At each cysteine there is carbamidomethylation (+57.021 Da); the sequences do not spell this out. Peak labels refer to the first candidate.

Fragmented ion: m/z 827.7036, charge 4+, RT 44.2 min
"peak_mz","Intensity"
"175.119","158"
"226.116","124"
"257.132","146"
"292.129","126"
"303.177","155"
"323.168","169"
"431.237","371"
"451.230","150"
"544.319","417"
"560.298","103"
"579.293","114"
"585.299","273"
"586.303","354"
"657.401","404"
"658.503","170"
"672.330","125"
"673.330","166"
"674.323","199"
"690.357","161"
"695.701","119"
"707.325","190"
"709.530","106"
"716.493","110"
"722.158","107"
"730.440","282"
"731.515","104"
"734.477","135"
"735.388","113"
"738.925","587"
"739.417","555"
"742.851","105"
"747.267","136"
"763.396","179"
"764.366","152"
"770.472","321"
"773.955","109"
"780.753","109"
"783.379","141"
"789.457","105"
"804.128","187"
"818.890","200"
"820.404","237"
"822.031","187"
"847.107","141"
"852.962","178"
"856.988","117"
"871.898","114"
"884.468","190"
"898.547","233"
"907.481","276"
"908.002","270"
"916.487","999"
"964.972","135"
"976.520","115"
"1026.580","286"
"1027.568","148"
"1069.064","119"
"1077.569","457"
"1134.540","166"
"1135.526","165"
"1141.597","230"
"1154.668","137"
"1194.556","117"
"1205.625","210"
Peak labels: 175.119 y1 +R; 303.177 y2 +Q; 431.237 y3 +Q; 544.319 y4 +L; 657.401 y5 +L; 898.547 y7 +QL; 1154.668 y9 +QQ; 738.925 y12 2+ +PPQ; 226.116 b3 +GAP; 976.520 b11; 1077.569 b12 +T; 1205.625 b14 +GA; 916.487 b20 2+; 1141.597 b24 2+; 884.468 b27 3+ +QQL; 907.481 b20-H2O 2+; 1069.064 b23-NH3 2+; 451.230 internal PPQQ; 579.293 internal PPQQQ
Ranking: {"GAPLSSHIGGVTGAKPQTATPPQQQQLLLQQR": "90%"}
Mods: none
Calculated mass: 3306.7797 Da
Mass error: +1.7 ppm
Explained intensity: 41%
Bond coverage: 13 of 31
Protein's organism: Toxoplasma gondii
Residues whose order the peaks leave open: G1-P3, L4-V11, G13-A14, K15-T20, P21-Q23, Q26-L27

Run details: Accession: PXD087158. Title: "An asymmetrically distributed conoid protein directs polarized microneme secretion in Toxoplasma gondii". Sample species: Toxoplasma gondii ME49. Experimental condition: extract: streptavidin enrichment of biotinylated proteins, in-gel tryptic digest. Protease for the digest: trypsin.